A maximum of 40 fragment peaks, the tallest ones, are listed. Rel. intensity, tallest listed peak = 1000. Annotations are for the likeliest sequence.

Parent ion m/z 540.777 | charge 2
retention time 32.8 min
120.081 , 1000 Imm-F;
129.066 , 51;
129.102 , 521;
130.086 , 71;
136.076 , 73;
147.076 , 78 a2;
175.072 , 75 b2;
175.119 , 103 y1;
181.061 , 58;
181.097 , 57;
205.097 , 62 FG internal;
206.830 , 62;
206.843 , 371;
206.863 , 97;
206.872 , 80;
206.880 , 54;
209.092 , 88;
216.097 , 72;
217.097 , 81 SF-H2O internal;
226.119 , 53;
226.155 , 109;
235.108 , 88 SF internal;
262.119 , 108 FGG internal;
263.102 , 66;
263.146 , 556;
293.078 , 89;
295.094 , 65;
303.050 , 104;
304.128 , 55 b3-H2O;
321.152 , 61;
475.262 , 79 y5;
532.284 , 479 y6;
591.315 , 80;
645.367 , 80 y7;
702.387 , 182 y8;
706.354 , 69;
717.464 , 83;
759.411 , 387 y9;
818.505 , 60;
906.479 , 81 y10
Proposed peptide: SSFGGLGGGSVR, confident, 99%
Elemental formula: C45H73N15O16
Calculated monoisotopic mass: 1079.5360 Da
Matched intensity: 49%
Cleavages seen: 7 of 11
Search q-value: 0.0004
Organism: Homo sapiens

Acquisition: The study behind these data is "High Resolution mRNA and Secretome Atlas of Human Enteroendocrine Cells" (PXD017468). Species sampled: Homo sapiens. Recorded for this sample: material: organoid conditioned medium; treatment: forskolin; dose: 10 µM; time: 24 h secretion after 5 days differentiation; extract: 10 kDa filtrate, endogenous peptides. enzyme=trypsin. Fragmentation was carried out by HCD, with Q Exactive HF as the instrument.